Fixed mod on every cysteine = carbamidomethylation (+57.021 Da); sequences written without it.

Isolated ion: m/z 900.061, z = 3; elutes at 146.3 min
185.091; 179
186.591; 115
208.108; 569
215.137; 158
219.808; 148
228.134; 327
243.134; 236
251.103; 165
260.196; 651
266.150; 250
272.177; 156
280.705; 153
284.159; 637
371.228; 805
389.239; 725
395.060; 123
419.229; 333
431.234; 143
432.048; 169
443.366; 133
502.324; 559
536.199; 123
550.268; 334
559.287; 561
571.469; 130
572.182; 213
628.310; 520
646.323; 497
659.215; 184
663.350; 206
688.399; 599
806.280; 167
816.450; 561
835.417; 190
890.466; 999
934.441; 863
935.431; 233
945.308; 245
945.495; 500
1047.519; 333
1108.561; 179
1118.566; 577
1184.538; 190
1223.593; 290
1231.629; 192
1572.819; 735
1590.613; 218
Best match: PSVFQSPDDDEEEDYEQWLEIK 0.99
PTMs: none
Monoisotopic mass: 2697.1606 Da
Share of listed intensity explained: 52%
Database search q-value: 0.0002
Stretches of unproven order: P1-S2, P7-E13, I21-K22
Peaks accounted for:
185.091,b2
215.137,int. LE-CO
243.134,int. LE
260.196,y2
266.150,b3-H2O
284.159,b3
371.228,y3-H2O
389.239,y3
431.234,b4
502.324,y4
536.199,int. DYEQ
559.287,b5
572.182,int. PDDDE
628.310,b6-H2O
646.323,b6
688.399,y5
816.450,y6
945.495,y7
1108.561,y8
1223.593,y9
1590.613,b14

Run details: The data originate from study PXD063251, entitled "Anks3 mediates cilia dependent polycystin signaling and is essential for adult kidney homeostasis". Sample: Mus musculus. Recorded for this sample: strain: Pkd1 flox/flox; Pax8rtTA; TetOCre; material: primary kidney cell culture; extract: anti-Anks3 immunoprecipitate, 75 kDa gel band. Proteins were cut into peptides with trypsin. For these measurements the instrument was Q Exactive Plus.